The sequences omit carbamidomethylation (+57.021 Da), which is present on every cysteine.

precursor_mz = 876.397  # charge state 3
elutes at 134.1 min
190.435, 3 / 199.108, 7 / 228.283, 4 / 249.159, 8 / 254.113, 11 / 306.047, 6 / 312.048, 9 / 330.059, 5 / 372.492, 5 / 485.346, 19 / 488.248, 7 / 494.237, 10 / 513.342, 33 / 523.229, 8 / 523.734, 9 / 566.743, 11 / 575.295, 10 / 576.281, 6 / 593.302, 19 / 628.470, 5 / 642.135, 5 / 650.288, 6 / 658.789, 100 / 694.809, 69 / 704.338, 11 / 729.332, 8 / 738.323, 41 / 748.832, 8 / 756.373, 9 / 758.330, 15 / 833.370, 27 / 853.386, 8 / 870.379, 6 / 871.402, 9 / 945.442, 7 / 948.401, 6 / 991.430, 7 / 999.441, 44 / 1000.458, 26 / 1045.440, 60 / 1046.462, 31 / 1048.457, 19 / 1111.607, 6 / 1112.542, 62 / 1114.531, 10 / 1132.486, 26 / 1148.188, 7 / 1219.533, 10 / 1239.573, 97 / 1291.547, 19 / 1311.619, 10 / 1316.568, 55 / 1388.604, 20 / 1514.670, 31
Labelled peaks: 199.11 is internal-PT, 488.25 is y4+, 494.24 is b5+, 523.23 is y9++, 523.73 is y9++ iso1, 566.74 is y10++, 575.30 is b6-H2O+, 593.30 is b6+, 650.29 is y12-NH3++, 658.79 is y12++, 704.34 is y6+, 748.83 is y14-H2O++, 756.37 is b7+, 833.37 is y7+, 853.39 is b8-H2O+, 871.40 is b8+, 948.40 is y8+, 999.44 is b9+, 1045.44 is y9+, 1112.54 is b10+, 1114.53 is y20-H2O++, 1132.49 is y10+, 1219.53 is y11+, 1316.57 is y12+, 1514.67 is y14+
Peptide matches:
* EGGHIVYDQLPTPSSPDESENQAR via the M+1 peak 90%
Bond coverage: 14 of 23
Protein match: Arginase-2, mitochondrial (ARG2, P78540)
Position in protein: 328-351
Protein's organism: Homo sapiens

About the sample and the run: This one is from Homo sapiens. Recorded for this sample: material: cell lysate tryptic digest; method: 1D RP UHPLC-MS/MS, 480 min gradient. Digest: trypsin. Fragmented using HCD.